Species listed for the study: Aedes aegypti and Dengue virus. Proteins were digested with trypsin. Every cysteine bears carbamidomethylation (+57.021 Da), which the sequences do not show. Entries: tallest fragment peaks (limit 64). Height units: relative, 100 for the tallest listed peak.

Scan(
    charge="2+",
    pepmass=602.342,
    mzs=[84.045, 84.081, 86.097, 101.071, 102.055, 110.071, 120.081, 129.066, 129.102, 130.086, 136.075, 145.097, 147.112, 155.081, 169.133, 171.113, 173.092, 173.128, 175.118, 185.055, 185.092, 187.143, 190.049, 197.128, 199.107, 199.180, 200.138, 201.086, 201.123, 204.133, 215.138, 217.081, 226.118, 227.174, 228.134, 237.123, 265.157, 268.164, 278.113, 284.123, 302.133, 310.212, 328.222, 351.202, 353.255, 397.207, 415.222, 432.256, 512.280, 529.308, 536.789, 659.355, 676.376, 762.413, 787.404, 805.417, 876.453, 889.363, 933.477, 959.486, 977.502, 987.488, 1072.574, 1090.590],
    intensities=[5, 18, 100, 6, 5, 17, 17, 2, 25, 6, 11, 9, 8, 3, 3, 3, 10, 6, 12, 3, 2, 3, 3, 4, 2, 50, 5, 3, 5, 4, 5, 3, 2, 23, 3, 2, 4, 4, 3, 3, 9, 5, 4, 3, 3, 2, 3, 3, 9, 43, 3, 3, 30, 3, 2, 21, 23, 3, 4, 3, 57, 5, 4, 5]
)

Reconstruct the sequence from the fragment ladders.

A neutral mass of 1202.669 Da follows from the precursor at m/z 602.342 with charge 2+.

Reading the y ions from the C-terminus, with water plus a proton (19.018) as the start:
y1 175.118: +156.100 = R
y? 432.256: +257.138 = tentatively E + K, or R + T, order unknown
y? 529.308: +97.052 = P
y? 676.376: +147.068 = F
y? 805.417: +129.041 = E
y? 876.453: +71.036 = A
y? 977.502: +101.049 = T
y? 1090.590: +113.088 = L/I
From the final y ion to the full peptide (MH+): 113.09 = L/I

In the b series, reading runs from the N-terminus and begins at a proton (1.007):
b2 227.174: +226.167 = maybe L/I + L/I
b3 328.222: +101.048 = T

From these steps alone: LLTAEFP(257.138 Da)R. Any L could be I.

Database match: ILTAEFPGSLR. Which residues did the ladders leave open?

Gap 257.138 -> GSL (257.138)
Its calculated mass is 1202.666 Da, and the precursor gives 1202.669.

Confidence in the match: 99%
Interpreted peaks:
84.045: E-H2O immonium
86.097: L/I immonium
102.055: E immonium
120.081: F immonium
145.097: int(TA-CO)
155.081: int(PG)
173.092: int(TA)
173.128: int(SL-CO)
175.118: y1
187.143: int(LT-CO)
197.128: int(LT-H2O)
199.180: a2
201.086: int(AE)
201.123: int(SL)
215.138: int(LT)
227.174: b2
265.157: y5^2+
284.123: int(TAE-H2O)
302.133: int(TAE)
310.212: b3-H2O
328.222: b3
432.256: y4
512.280: y5-NH3
529.308: y5
536.789: y10-H2O^2+
659.355: y6-NH3
676.376: y6
787.404: y7-H2O
805.417: y7
876.453: y8
959.486: y9-H2O
977.502: y9
1072.574: y10-H2O
1090.590: y10